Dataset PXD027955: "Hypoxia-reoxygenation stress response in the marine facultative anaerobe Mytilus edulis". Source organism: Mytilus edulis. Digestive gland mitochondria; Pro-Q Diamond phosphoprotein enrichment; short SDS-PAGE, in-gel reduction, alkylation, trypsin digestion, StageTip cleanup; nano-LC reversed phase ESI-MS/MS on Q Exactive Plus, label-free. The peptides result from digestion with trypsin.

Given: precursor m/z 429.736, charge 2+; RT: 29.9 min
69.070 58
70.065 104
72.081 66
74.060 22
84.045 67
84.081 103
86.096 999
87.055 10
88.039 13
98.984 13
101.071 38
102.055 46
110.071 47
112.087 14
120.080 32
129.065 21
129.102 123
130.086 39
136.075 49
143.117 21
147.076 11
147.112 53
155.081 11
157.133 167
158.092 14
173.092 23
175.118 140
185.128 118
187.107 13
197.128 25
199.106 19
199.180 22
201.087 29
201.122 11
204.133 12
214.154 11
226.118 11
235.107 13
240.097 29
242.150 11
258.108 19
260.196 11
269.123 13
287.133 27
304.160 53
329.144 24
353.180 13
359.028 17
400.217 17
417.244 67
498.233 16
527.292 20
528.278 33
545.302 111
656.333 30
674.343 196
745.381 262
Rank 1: IAEQIER
Estimated probability: 99%
Elemental formula: C36H63N11O13
Explained intensity: 72%
Bond coverage: 6 of 6
Protein match: YWHAB_Q_Z (MEDL_42396, A0A8S3TET0)
Residues: 13-19
Species: Mytilus edulis
Residues whose order the peaks leave open: none
What each peak is: 84.045 -> imm. E-H2O | 86.096 -> imm. L/I | 101.071 -> imm. Q | 102.055 -> imm. E | 112.087 -> imm. R-NH3 | 157.133 -> a2 | 158.092 -> y1-NH3 | 173.092 -> int(AE-CO) | 175.118 -> y1 | 185.128 -> b2 | 201.087 -> int(AE) | 214.154 -> int(QI-CO) | 240.097 -> int(EQ-H2O) | 242.150 -> int(QI) | 258.108 -> int(EQ) | 287.133 -> y2-NH3 | 304.160 -> y2 | 329.144 -> int(AEQ) | 400.217 -> y3-NH3 | 417.244 -> y3 | 527.292 -> y4-H2O | 528.278 -> y4-NH3 | 545.302 -> y4 | 656.333 -> y5-H2O | 674.343 -> y5 | 745.381 -> y6